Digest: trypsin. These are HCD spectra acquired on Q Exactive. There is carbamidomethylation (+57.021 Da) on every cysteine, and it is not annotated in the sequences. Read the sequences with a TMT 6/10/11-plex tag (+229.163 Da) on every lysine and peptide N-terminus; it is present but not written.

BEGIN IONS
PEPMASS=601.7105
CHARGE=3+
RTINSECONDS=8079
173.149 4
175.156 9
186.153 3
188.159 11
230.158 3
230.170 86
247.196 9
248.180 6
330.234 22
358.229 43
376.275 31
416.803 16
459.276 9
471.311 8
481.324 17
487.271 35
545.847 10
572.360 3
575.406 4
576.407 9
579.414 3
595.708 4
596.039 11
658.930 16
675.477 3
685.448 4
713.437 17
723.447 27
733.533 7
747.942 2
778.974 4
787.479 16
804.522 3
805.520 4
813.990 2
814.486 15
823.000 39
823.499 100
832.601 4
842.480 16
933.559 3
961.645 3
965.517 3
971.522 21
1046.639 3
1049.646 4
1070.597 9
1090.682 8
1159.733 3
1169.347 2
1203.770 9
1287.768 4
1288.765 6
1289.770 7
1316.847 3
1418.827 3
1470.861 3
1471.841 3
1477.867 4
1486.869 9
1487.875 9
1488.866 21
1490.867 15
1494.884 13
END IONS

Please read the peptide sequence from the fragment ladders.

The precursor ion at m/z 601.7105 carries charge 3+, so its neutral mass is 1802.110 Da.

In the y series, reading runs from the C-terminus and begins at water plus a proton (19.018):
y1 376.275: +357.257 = K(+229.16)
y2 733.533: +357.258 = K(+229.16)
y3 832.601: +99.068 = V
y4 961.645: +129.044 = E
y5 1090.682: +129.037 = E
y6 1203.770: +113.088 = L/I
y7 1316.847: +113.077 = L/I
Subtract the last y ion from the whole peptide (MH+): 486.27 = a gap that fits A + W, or E + Q, after taking off the terminal +229.16 (order open)

b ladder from the N-terminus, baseline proton = 1.007:
b1 358.229: +357.222 = Q with the terminal +229.16
b2 487.271: +129.042 = E
b4 713.437: +226.166 = perhaps L/I + L/I
b5 842.480: +129.043 = E
b6 971.522: +129.042 = E
b7 1070.597: +99.075 = V
Remainder from the last b ion to MH+ minus water: 714.51 = perhaps K(+229.16) + K(+229.16)

For the matched peptide, QELLEEVKK, the calculated mass is 1802.112 Da. These steps cannot tell L from I.

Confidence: 0.99
Peak assignments: cleaved tag at 230.170, a(1)+ at 330.234, b(1)+ at 358.229, y(1)+ at 376.275, y(3)++ at 416.803, a(2)+ at 459.276, y(4)++ at 481.324, b(2)+ at 487.271, y(5)++ at 545.847, a(3)+ at 572.360, prec-H2O+++ at 595.708, prec-NH3+++ at 596.039, y(7)++ at 658.930, a(4)+ at 685.448, b(4)+ at 713.437, y(8)++ at 723.447, y(2)+ at 733.533, a(5)+ at 814.486, y(3)+ at 832.601, b(5)+ at 842.480, y(4)+ at 961.645, b(6)+ at 971.522, b(7)+ at 1070.597, y(5)+ at 1090.682, y(6)+ at 1203.770, y(7)+ at 1316.847